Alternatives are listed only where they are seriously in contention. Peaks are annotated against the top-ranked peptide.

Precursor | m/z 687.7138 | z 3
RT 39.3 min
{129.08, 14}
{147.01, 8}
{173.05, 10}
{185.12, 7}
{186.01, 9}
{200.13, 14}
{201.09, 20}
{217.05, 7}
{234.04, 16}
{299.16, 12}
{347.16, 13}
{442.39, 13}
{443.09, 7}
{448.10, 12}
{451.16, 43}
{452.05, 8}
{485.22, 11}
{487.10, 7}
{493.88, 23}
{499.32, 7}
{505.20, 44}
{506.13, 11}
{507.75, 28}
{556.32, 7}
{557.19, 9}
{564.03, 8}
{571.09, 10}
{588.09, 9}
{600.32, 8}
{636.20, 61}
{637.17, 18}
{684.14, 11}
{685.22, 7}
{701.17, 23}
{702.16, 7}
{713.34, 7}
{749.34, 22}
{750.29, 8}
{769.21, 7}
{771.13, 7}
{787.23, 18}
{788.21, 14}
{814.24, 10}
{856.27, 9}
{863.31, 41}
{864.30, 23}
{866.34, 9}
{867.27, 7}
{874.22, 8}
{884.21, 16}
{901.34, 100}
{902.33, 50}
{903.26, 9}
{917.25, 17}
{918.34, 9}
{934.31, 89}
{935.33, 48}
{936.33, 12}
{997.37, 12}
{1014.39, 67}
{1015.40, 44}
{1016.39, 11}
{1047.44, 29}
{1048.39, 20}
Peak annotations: 147.01: y(1); 234.04: y(2); 347.16: y(3); 448.10: y(4); 505.20: y(5); 636.20: y(6); 749.34: y(7); 863.31: y(8); 934.31: y(9); 1047.44: y(10); 874.22: y(16)²⁺; 201.09: b(2); 557.19: b(5); 787.23: b(7); 901.34: b(8); 451.16: b(8)²⁺; 1014.39: b(9); 507.75: b(9)²⁺; 713.34: b(13)²⁺; 217.05: y(2)-NH3; 487.10: y(5)-H2O; 769.21: b(7)-H2O; 173.05: a(2); 506.13: y(5) M+1; 637.17: y(6) M+1; 750.29: y(7) M+1; 864.30: y(8) M+1; 902.33: b(8) M+1; 935.33: y(9) M+1; 1015.40: b(9) M+1; 1048.39: y(10) M+1
Sequence: ISLKDTENIIANLMGTLSK
Posterior probability: 99%
Chemical formula: C89H157N23O30S
Calculated monoisotopic mass: 2060.1187 Da
Mass error: +0.4 ppm
Bonds covered: 15 of 18
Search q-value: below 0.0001
Organism: Drosophila melanogaster
Neutral mass: 2060.120 Da

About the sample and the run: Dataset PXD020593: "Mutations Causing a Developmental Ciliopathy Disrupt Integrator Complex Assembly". Species listed for the study: Drosophila melanogaster and Homo sapiens. Recorded for this sample: strain: S2. The proteins were cleaved with trypsin. Measured on Orbitrap Fusion. MS2 resolution: low (0.5 m/z tolerance).